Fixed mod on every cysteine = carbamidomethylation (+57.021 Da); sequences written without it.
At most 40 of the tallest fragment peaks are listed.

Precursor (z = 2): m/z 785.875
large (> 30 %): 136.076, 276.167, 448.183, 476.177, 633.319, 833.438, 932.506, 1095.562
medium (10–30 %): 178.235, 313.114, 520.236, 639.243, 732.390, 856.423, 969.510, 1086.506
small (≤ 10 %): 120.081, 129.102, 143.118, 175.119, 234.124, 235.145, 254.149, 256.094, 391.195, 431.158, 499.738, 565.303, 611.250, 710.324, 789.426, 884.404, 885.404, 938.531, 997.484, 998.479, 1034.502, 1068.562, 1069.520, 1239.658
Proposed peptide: [-17.0265]-QSGGYYVTVIEDTR (almost certain, 99%)
Formula: C69H103N17O25
Calculated mass: 1569.7311 Da
Share of listed intensity explained: 80%
Precursor neutral mass: 1569.735 Da
Order not fixed by the main ion series: Q1-G3
Ion assignments: y(7) = 833.438, a(5) = 448.183, y(8) = 932.506, y(9) = 1095.562, b(5) = 476.177, Y immonium = 136.076, y(2) = 276.167, y(5) = 633.319, b(4) = 313.114, b(6) = 639.243, y(6) = 732.390, y(4) = 520.236, y(3) = 391.195, a(6) = 611.250, b(3) = 256.094, y(1) = 175.119

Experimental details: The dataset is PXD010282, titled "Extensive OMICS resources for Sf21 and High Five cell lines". Species in the dataset: Spodoptera frugiperda and Trichoplusia ni. Sample conditions: strain: High Five; material: cells; extract: tryptic peptides, high pH reversed-phase prefractionated; method: MaxQuant Andromeda peak list, HCD FTMS. Proteolytic enzyme: trypsin. Peaks come from MaxQuant's processed lists, in which most multiply charged fragments are given as 1+.